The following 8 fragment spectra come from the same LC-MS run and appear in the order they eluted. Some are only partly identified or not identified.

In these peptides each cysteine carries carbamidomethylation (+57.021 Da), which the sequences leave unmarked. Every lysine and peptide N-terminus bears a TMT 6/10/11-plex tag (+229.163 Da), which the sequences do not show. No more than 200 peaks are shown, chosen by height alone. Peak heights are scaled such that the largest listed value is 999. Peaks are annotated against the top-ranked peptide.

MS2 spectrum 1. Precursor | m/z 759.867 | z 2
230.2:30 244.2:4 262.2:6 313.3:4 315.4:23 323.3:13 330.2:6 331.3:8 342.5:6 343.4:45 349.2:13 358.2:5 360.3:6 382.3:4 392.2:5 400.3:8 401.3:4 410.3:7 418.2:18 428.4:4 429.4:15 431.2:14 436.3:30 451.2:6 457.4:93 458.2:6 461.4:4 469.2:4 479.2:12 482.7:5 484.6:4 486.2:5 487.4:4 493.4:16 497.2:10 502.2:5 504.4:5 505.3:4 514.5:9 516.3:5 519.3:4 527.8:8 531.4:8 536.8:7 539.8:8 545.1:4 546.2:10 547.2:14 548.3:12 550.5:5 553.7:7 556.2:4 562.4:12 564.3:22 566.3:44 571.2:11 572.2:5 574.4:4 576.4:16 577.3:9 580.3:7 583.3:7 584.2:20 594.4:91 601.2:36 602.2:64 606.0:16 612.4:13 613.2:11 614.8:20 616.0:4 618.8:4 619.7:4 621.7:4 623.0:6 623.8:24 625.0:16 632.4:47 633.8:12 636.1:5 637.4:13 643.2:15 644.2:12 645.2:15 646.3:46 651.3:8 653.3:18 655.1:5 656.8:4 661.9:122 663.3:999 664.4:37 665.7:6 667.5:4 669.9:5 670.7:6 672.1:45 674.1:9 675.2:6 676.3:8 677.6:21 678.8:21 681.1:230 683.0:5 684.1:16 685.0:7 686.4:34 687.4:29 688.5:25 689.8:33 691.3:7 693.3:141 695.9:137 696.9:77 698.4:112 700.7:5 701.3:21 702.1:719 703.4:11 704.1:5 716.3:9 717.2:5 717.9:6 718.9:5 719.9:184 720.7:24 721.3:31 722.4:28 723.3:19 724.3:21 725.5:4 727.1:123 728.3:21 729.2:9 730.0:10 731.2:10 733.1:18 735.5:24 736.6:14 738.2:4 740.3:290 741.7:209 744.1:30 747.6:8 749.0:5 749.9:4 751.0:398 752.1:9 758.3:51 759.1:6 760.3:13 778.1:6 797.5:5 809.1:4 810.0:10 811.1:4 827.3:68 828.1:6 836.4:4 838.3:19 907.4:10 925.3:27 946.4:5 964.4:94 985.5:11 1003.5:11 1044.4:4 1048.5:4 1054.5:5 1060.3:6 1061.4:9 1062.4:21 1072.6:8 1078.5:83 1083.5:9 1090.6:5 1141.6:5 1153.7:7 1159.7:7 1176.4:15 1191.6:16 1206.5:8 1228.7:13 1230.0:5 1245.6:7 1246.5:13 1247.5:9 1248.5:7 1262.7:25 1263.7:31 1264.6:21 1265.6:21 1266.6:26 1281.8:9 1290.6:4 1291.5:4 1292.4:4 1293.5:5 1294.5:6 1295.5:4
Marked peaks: 1062.4 -> y9, 343.4 -> b1, 457.4 -> b2, 594.4 -> b3, 724.3 -> y6-NH3, 740.3 -> y7-H3PO4, 827.3 -> y8-H3PO4, 964.4 -> y9-H3PO4, 1078.5 -> y10-H3PO4, 663.3 -> b4-H2O, 315.4 -> a1, 566.3 -> a3, 751.0 -> precursor-H2O^2, 458.2 -> b2 isotope, 828.1 -> y8-H3PO4 isotope
First choice: LNHSPPQS[Phospho]SSR [0.80]; LNHSPPQSS[Phospho]SR [0.10]; LNHSPPQSSS[Phospho]R [0.05]

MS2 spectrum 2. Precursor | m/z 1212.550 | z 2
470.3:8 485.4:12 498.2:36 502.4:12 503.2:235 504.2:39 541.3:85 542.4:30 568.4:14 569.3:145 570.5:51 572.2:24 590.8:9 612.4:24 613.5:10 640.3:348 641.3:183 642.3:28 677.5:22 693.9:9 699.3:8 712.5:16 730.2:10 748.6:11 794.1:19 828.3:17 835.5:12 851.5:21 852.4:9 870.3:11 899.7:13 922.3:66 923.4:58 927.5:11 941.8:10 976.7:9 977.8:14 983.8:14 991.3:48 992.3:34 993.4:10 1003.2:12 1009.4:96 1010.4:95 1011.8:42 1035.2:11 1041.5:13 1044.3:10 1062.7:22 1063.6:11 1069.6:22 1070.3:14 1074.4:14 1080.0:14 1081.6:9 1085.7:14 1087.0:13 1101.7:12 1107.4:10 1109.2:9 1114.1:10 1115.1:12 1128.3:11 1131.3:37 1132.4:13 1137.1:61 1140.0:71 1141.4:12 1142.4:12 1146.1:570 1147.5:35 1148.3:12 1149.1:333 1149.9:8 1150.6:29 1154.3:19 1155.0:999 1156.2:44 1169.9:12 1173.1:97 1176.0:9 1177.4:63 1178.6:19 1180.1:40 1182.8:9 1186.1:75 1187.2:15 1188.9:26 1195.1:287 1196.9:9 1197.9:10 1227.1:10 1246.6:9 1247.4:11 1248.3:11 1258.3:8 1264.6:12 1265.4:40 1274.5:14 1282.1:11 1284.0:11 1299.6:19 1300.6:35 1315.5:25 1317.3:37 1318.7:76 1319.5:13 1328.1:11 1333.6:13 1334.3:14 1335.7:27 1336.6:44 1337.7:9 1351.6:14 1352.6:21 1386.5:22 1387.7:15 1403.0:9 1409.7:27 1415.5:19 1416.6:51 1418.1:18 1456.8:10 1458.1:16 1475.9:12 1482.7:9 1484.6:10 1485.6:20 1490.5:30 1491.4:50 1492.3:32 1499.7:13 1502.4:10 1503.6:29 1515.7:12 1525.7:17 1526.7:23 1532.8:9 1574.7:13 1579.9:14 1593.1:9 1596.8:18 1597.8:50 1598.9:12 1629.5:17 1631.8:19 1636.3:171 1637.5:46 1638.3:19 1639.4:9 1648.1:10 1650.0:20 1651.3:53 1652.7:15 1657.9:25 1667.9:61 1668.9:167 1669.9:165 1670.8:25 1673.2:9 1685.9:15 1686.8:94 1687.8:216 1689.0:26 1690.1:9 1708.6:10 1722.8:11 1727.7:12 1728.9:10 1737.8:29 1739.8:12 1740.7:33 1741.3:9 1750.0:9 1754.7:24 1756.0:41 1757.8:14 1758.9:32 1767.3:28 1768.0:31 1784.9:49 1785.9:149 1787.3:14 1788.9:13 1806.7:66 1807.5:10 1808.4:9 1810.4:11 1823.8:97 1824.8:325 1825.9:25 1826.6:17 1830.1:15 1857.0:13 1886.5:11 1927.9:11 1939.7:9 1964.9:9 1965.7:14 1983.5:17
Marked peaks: 503.2 -> y5, 1687.8 -> y19, 1069.6 -> y25^2, 498.2 -> b4, 569.3 -> b5, 640.3 -> b6, 851.5 -> b9, 922.3 -> b10, 1009.4 -> b11, 1667.9 -> b19, 1754.7 -> b20, 572.2 -> y6-H3PO4, 1300.6 -> y14-H2O, 1686.8 -> y20-H3PO4, 1823.8 -> b21-H3PO4, 541.3 -> a5, 612.4 -> a6, 504.2 -> y5 isotope, 641.3 -> b6 isotope, 852.4 -> b9 isotope, 1689.0 -> y19 isotope
First choice: GGPGAAPGGASPASSSSAASS[Phospho]PSSGR [0.95]

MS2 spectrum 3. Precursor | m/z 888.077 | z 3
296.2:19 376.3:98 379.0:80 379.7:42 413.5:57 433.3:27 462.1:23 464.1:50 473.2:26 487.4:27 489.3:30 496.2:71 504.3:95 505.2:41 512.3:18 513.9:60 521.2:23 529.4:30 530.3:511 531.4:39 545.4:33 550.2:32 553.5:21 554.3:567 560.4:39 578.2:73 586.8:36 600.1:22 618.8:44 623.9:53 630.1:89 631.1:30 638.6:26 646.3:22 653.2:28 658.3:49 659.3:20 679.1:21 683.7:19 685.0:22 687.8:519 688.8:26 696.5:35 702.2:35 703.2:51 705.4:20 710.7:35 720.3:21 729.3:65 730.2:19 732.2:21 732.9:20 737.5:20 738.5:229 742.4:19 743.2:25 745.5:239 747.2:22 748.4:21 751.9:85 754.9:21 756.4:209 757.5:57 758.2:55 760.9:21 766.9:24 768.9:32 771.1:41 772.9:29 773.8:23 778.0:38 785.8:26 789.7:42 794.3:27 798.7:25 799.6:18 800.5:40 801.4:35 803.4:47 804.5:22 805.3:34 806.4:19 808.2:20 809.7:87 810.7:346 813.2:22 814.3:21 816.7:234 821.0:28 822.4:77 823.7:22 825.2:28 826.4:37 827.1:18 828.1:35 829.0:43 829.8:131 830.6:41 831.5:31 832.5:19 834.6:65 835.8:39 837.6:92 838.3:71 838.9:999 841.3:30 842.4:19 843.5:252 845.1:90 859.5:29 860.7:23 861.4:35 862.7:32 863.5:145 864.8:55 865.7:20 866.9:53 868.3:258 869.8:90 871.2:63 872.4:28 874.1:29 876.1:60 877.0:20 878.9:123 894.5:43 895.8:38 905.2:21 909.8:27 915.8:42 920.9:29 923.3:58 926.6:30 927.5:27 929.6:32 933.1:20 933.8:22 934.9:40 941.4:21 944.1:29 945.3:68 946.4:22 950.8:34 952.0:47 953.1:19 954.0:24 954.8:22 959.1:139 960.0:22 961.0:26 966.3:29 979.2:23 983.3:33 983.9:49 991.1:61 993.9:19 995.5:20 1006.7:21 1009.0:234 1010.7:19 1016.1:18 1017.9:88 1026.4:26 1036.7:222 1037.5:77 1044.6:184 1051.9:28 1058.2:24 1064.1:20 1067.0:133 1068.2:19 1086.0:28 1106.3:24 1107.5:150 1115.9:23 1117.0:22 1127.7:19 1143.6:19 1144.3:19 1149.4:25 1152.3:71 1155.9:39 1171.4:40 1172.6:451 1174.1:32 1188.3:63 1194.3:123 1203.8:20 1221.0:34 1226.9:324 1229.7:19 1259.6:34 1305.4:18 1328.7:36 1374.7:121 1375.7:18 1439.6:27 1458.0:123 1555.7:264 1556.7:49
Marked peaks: 376.3 -> y1, 433.3 -> y2, 530.3 -> y3, 756.4 -> y5, 843.5 -> y6, 1107.5 -> y8, 554.3 -> y8^2, 809.7 -> y12^2, 489.3 -> b2, 745.5 -> b5, 1044.6 -> b8, 1172.6 -> b9, 1259.6 -> b10, 1555.7 -> b12, 738.5 -> y5-H2O, 810.7 -> y13-H3PO4^2, 1328.7 -> b11-H3PO4, 1017.9 -> b17-H3PO4^2, 531.4 -> y3 isotope, 757.5 -> y5 isotope, 1556.7 -> b12 isotope
First choice: MQAGQISVQSS[Phospho]EPS[Phospho]SPEPGK [0.45]; MQAGQISVQSS[Phospho]EPSS[Phospho]PEPGK [0.45]

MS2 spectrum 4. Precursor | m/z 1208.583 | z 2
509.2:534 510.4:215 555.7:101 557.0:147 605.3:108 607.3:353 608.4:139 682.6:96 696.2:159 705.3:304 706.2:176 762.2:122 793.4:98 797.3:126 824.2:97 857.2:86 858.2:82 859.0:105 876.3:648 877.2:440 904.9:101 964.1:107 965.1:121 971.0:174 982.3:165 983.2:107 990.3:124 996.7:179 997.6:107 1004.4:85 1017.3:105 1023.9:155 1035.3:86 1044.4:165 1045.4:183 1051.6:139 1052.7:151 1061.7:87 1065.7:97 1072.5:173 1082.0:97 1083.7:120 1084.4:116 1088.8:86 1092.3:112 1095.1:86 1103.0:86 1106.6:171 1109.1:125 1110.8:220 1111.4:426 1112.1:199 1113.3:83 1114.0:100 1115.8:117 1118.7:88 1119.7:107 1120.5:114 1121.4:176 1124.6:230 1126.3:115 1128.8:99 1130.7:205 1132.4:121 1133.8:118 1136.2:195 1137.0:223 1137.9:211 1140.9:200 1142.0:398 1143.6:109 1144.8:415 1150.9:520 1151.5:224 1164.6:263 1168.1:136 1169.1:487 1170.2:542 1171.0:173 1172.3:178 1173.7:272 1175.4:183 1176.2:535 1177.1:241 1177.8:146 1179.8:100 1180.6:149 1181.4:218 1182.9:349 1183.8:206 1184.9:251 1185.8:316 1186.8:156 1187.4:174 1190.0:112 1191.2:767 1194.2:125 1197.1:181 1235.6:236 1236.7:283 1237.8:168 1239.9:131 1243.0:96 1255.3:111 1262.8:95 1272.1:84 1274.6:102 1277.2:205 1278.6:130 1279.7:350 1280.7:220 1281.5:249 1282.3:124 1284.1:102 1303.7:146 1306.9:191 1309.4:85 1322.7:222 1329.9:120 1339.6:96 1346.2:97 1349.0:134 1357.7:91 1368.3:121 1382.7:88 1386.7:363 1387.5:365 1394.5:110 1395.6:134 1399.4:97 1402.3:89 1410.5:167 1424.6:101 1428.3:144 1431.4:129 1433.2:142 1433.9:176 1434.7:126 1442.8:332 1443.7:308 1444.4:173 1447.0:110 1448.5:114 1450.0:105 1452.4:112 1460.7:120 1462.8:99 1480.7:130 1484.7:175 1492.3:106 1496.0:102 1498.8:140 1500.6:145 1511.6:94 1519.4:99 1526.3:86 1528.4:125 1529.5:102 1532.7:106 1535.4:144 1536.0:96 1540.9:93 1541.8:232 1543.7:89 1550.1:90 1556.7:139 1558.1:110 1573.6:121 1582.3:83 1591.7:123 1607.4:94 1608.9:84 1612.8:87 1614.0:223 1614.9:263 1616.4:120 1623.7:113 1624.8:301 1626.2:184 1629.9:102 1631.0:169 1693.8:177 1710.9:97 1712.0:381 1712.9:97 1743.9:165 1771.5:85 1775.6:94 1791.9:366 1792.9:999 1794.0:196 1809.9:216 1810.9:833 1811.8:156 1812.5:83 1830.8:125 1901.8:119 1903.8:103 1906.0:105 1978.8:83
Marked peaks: 607.3 -> y5, 793.4 -> y7, 1443.7 -> y13, 1540.9 -> y14, 1712.0 -> y16, 705.3 -> b5, 876.3 -> b7, 1235.6 -> b10, 1322.7 -> b11, 1623.7 -> b14, 1710.9 -> b15, 1809.9 -> b16, 509.2 -> y5-H3PO4, 1083.7 -> y11-H3PO4, 1442.8 -> y14-H3PO4, 1791.9 -> b16-H2O, 1693.8 -> b15-NH3 or y16-H2O, 877.2 -> b7 isotope, 1712.9 -> y16 isotope
First choice: TSASEGNPYVSSTLSVPAS[Phospho]PR [0.99]

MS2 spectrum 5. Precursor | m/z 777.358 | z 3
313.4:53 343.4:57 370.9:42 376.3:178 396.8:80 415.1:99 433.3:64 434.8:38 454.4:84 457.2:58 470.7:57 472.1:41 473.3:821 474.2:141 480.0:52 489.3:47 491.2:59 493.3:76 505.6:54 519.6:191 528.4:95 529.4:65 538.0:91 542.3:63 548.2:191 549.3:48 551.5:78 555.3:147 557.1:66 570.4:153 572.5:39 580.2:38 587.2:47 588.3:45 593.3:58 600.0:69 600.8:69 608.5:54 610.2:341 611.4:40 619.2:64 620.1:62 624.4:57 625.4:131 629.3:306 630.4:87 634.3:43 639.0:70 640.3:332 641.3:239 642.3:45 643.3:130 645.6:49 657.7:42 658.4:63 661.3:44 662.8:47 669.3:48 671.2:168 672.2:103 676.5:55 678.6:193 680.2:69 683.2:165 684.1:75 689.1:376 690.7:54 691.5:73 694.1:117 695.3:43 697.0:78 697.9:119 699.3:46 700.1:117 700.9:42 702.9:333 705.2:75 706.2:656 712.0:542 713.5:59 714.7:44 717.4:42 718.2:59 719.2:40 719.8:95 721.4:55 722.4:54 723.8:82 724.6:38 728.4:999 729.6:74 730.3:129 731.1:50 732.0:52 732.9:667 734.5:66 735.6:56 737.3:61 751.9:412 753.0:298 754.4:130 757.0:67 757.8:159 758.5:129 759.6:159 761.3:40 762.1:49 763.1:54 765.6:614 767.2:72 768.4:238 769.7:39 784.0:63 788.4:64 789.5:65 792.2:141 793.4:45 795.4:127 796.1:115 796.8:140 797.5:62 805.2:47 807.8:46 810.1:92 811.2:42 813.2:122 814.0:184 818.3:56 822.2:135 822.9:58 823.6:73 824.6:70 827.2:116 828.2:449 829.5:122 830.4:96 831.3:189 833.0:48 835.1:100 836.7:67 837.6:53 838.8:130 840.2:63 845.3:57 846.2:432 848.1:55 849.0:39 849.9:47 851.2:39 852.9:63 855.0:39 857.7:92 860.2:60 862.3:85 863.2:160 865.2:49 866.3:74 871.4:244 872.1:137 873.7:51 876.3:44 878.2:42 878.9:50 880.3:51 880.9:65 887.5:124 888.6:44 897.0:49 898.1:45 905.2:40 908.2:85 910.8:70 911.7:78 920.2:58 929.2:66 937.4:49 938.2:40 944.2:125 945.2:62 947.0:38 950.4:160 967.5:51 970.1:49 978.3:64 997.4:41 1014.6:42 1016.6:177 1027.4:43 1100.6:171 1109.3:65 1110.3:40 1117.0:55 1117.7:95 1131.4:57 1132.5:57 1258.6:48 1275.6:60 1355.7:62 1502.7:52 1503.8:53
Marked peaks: 376.3 -> y1, 473.3 -> y2, 640.3 -> y3, 828.2 -> y5, 457.2 -> b3, 570.4 -> b4, 758.5 -> b6, 887.5 -> b7, 1016.6 -> b8, 678.6 -> b11^2, 1502.7 -> b12, 751.9 -> b12^2, 795.4 -> b13^2, 846.2 -> b14^2, 643.3 -> y4-H3PO4, 629.3 -> b11-H3PO4^2, 702.9 -> b12-H3PO4^2, 796.8 -> b14-H3PO4^2, 474.2 -> y2 isotope, 1503.8 -> b12 isotope
First choice: GGLLTSEEDS[Phospho]GFSTS[Phospho]PK [0.95]

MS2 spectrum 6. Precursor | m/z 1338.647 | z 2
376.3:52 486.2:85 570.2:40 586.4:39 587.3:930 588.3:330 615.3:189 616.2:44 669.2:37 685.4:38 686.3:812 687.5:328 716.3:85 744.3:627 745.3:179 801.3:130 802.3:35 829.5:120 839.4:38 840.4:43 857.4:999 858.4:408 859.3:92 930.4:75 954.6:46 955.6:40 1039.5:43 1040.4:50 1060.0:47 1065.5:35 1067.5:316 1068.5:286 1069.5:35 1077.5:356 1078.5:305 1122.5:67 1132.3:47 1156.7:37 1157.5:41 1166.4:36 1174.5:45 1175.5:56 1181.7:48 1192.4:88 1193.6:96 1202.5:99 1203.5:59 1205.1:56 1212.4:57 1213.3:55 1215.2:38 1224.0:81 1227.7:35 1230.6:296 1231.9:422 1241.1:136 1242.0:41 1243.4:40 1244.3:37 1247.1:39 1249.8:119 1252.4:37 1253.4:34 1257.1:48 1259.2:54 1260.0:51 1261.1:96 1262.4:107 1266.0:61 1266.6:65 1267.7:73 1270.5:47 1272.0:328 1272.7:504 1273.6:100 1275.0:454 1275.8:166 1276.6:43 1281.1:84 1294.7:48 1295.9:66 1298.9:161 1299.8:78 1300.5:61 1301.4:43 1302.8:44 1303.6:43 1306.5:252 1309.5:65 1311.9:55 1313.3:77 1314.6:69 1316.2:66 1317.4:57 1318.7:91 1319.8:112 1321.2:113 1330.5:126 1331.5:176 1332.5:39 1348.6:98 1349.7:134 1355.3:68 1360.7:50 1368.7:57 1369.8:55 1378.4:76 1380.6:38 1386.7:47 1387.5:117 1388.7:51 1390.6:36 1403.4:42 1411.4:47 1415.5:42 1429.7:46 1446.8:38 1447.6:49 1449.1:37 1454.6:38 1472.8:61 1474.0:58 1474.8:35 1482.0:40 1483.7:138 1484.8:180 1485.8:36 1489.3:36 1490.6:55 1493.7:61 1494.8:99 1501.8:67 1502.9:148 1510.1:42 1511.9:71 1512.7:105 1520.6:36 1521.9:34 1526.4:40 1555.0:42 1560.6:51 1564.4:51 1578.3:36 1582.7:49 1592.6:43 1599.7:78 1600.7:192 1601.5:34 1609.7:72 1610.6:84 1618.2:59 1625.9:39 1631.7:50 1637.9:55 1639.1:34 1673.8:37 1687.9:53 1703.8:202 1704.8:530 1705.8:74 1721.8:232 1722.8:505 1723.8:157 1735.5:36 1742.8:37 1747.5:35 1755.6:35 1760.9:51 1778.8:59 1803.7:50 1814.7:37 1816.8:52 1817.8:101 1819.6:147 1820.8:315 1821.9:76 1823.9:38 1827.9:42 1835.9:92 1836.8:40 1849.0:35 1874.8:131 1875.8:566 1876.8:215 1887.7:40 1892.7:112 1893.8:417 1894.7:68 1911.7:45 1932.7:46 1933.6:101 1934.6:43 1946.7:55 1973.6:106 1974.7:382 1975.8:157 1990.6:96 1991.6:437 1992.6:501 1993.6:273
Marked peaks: 376.3 -> y1, 686.3 -> y4, 801.3 -> y5, 930.4 -> y6, 1077.5 -> y7, 1192.4 -> y8, 1609.7 -> y11, 1722.8 -> y12, 486.2 -> b2, 615.3 -> b3, 744.3 -> b4, 857.4 -> b5, 954.6 -> b6, 1067.5 -> b7, 1230.6 -> b8, 1599.7 -> b11, 1875.8 -> b13, 1174.5 -> y8-H2O, 1348.6 -> y10-H3PO4, 1592.6 -> y11-NH3, 1721.8 -> y13-H3PO4, 839.4 -> b5-H2O, 840.4 -> b5-NH3, 1386.7 -> b10-H3PO4, 1501.8 -> b11-H3PO4, 1582.7 -> b11-NH3, 716.3 -> a4, 829.5 -> a5, 1039.5 -> a7, 587.3 -> y3 or a3, 616.2 -> b3 isotope, 687.5 -> y4 isotope, 745.3 -> b4 isotope, 802.3 -> y5 isotope, 858.4 -> b5 isotope, 1078.5 -> y7 isotope, 1610.6 -> y11 isotope, 1723.8 -> y12 isotope, 1876.8 -> b13 isotope
First choice: QQEELPIYSS[Phospho]DFEDVPNK [0.60]; QQEELPIYS[Phospho]SDFEDVPNK [0.40]

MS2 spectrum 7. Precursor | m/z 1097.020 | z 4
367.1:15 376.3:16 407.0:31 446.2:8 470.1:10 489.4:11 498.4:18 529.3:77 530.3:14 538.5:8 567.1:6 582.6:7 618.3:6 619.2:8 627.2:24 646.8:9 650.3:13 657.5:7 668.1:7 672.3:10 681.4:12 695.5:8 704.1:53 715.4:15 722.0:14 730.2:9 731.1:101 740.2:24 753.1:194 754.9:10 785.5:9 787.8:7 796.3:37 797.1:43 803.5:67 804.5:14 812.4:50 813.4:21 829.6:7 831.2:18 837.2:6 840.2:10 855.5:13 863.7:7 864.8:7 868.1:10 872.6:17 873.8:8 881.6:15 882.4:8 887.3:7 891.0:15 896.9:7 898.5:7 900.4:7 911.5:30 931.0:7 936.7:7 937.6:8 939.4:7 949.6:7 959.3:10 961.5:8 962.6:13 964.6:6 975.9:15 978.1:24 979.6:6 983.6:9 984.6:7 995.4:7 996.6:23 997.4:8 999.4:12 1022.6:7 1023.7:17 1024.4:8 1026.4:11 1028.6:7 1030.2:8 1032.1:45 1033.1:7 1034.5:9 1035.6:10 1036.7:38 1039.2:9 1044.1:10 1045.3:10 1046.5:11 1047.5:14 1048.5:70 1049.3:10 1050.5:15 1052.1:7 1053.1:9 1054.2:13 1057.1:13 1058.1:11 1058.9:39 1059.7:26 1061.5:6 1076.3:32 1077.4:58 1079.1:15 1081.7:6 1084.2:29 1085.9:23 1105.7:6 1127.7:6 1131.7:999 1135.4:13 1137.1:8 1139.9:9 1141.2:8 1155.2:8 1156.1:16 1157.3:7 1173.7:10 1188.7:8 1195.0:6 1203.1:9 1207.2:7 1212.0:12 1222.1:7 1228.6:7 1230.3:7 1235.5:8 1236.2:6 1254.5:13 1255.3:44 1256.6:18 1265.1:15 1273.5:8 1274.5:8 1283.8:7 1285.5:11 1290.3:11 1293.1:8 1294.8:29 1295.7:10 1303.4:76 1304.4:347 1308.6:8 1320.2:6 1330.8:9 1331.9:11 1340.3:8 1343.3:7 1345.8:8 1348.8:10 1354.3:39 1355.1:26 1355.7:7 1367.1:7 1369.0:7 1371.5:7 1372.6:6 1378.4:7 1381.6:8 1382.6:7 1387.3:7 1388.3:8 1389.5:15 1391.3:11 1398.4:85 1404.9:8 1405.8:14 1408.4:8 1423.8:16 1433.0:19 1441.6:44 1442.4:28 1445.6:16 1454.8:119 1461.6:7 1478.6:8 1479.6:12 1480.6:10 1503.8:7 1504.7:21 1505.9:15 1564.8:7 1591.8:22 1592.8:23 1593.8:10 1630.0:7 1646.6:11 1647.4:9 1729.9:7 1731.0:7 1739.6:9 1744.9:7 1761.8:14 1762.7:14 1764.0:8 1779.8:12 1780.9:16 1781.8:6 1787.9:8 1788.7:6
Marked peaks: 812.4 -> y5, 407.0 -> y5^2, 1036.7 -> y7, 1504.7 -> y12, 753.1 -> y12^2, 911.5 -> y15^2, 1032.1 -> y17^2, 1354.3 -> y23^2, 627.2 -> b3, 1591.8 -> b13, 704.1 -> y12-H3PO4^2, 1294.8 -> y22-H2O^2, 529.3 -> b3-H3PO4, 996.6 -> b8-H3PO4, 731.1 -> b12-H2O^2, 1048.5 -> b19-H3PO4^2, 530.3 -> b3-H3PO4 isotope, 813.4 -> y5 isotope, 997.4 -> b8-H3PO4 isotope, 1505.9 -> y12 isotope, 1592.8 -> b13 isotope
First choice: TDT[Phospho]PPSSVPTSVISTPSTEEIQSETPGDAQGS[Phospho]PPELK [0.65]; T[Phospho]DTPPSSVPTSVISTPSTEEIQSETPGDAQGS[Phospho]PPELK [0.15]; TDTPPS[Phospho]SVPTSVISTPSTEEIQSETPGDAQGS[Phospho]PPELK [0.10]; TDTPPSS[Phospho]VPTSVISTPSTEEIQSETPGDAQGS[Phospho]PPELK [0.05]

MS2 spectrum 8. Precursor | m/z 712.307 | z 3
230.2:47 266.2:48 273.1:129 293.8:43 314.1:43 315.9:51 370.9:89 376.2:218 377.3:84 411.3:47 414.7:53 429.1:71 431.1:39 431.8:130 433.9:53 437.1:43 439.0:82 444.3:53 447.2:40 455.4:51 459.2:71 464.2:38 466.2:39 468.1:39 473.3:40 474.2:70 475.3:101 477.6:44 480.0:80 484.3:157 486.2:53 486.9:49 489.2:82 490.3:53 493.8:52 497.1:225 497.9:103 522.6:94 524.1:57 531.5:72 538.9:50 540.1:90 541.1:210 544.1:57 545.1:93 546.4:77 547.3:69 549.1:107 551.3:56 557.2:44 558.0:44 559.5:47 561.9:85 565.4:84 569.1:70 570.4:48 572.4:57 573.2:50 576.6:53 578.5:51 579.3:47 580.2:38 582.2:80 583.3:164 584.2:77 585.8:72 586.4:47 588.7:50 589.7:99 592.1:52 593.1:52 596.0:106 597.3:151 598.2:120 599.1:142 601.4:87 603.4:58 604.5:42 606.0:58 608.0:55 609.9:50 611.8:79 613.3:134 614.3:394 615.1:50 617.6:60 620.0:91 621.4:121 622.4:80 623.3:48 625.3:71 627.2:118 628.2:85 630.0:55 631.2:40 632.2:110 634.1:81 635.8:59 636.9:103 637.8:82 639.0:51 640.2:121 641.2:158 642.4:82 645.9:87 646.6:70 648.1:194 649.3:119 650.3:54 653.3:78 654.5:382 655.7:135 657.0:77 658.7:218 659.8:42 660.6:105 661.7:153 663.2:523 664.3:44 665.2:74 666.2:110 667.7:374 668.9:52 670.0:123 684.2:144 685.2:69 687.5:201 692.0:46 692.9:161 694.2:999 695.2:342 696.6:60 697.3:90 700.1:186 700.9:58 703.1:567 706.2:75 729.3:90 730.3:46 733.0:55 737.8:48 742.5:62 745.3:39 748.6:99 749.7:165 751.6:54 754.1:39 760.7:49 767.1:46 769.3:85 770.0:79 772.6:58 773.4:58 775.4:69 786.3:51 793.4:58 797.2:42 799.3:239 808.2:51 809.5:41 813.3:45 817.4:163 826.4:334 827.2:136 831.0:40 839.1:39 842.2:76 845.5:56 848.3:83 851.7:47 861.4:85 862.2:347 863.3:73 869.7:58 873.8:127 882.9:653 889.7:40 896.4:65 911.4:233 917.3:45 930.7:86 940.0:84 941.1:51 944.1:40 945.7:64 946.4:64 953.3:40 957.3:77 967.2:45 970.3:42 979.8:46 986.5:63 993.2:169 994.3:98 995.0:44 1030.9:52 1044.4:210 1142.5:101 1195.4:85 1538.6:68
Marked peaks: 314.1 -> y2, 370.9 -> y3, 484.3 -> y4, 597.3 -> y5, 1142.5 -> y10, 862.2 -> b5, 1195.4 -> b8, 654.5 -> b9^2, 1538.6 -> b11, 826.4 -> b12^2, 882.9 -> b13^2, 911.4 -> b14^2, 273.1 -> y3-H3PO4, 614.3 -> y6-H3PO4, 694.2 -> y6-H2O, 729.3 -> y7-H3PO4, 645.9 -> b9-H2O^2, 703.1 -> b10-H2O^2, 817.4 -> b12-H2O^2, 615.1 -> y6-H3PO4 isotope, 695.2 -> y6-H2O isotope, 730.3 -> y7-H3PO4 isotope, 863.3 -> b5 isotope
First choice: TSEEWMSDLDDLLGS[Phospho]Q [0.99]

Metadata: The sample was taken from Homo sapiens. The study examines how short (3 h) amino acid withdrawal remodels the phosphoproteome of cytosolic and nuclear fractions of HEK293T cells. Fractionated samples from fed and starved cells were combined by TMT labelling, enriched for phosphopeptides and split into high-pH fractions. Sample conditions: strain: HEK293T; material: cells; extract: phosphopeptide enrichment (Fe-NTA); fraction: 4. The enzyme used for digestion was trypsin. The fragmentation method was CID, and the measurements were made on Orbitrap Fusion Lumos. Expect fragment mass errors of up to 0.5 m/z.